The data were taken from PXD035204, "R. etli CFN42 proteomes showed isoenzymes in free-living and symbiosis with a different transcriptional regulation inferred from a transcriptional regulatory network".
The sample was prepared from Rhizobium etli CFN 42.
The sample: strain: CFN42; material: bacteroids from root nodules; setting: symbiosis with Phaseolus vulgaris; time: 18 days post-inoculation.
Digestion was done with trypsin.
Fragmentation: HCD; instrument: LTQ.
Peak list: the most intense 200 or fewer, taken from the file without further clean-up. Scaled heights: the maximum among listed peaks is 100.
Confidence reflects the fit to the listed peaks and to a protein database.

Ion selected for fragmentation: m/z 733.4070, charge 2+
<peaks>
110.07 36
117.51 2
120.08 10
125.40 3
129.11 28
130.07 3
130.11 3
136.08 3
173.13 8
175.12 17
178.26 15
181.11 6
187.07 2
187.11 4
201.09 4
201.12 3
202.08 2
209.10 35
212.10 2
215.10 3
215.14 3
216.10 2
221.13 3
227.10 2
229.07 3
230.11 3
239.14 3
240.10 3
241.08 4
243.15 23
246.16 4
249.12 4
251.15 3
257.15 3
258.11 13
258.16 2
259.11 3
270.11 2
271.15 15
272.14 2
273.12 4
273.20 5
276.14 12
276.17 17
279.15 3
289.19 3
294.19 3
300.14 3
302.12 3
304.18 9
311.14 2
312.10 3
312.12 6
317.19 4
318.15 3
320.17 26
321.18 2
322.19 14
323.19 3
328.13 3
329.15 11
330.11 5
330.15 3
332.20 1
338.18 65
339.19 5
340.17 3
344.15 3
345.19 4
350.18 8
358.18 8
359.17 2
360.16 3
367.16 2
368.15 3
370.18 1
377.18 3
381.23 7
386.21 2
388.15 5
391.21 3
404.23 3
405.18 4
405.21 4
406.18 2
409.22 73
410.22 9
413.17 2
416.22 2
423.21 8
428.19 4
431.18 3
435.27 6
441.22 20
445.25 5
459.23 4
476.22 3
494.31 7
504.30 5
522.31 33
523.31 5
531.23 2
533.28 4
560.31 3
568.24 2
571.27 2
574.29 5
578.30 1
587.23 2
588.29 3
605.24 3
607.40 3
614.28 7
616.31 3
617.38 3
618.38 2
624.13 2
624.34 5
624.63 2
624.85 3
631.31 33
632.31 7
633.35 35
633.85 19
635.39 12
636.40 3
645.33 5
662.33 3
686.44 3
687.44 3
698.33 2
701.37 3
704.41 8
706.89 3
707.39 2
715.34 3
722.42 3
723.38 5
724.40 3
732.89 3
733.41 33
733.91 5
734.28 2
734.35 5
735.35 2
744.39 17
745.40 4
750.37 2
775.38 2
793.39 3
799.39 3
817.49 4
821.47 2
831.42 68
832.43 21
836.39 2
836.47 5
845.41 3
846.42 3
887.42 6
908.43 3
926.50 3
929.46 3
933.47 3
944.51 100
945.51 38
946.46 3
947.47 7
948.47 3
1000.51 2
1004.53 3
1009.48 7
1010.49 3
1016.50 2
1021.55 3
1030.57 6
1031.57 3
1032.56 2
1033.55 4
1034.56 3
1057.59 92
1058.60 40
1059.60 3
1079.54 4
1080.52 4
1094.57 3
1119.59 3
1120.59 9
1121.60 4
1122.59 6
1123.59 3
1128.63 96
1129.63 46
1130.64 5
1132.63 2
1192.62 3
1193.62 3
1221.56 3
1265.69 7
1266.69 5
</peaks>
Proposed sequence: SIHAILSLPEETR (99%)
Mods: none | Formula: C64H108N18O21 | Error: +4.0 ppm | Share of listed intensity explained: 65% | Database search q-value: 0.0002 | Source protein: Metallo-beta-lactamase family protein (RHE_CH02621, Q2K6Z3) | Observed mass: 1464.799 Da
Fragment matches: [(944.51, "y8"), (1128.63, "y10"), (1057.59, "y9"), (409.22, "b4"), (831.42, "y7"), (338.18, "b3"), (1129.63, "y10 iso1"), (1058.60, "y9 iso1"), (945.51, "y8 iso1"), (110.07, "imm H"), (633.35, "y11 2+"), (209.10, "int. HA"), (522.31, "b5"), (631.31, "y5"), (733.41, "precursor 2+"), (320.17, "b3-H2O"), (832.43, "y7 iso1"), (633.85, "y11 2+ iso1"), (175.12, "y1"), (744.39, "y6"), (276.17, "y2"), (322.19, "int. IHA"), (635.39, "b6"), (410.22, "b4 iso1"), (704.41, "b7-H2O"), (173.13, "a2"), (381.23, "a4"), (1265.69, "y11"), (632.31, "y5 iso1"), (614.28, "y5-NH3"), (494.31, "a5"), (435.27, "int. IHAI"), (181.11, "int. HA-CO"), (504.30, "b5-H2O"), (523.31, "b5 iso1"), (624.34, "y11-H2O 2+"), (339.19, "b3 iso1"), (1266.69, "y11 iso1"), (1130.64, "y10 iso2"), (817.49, "b8-H2O"), (405.21, "y3"), (745.40, "y6 iso1"), (617.38, "b6-H2O"), (201.12, "b2"), (1059.60, "y9 iso2"), (724.40, "precursor-H2O 2+"), (251.15, "int. IH"), (926.50, "y8-H2O"), (391.21, "b4-H2O"), (722.42, "b7"), (636.40, "b6 iso1"), (607.40, "a6"), (323.19, "int. IHA iso1"), (624.85, "y11-H2O 2+ iso1"), (321.18, "b3-H2O iso1"), (258.16, "y2-H2O"), (618.38, "b6-H2O iso1"), (227.10, "int. PE")]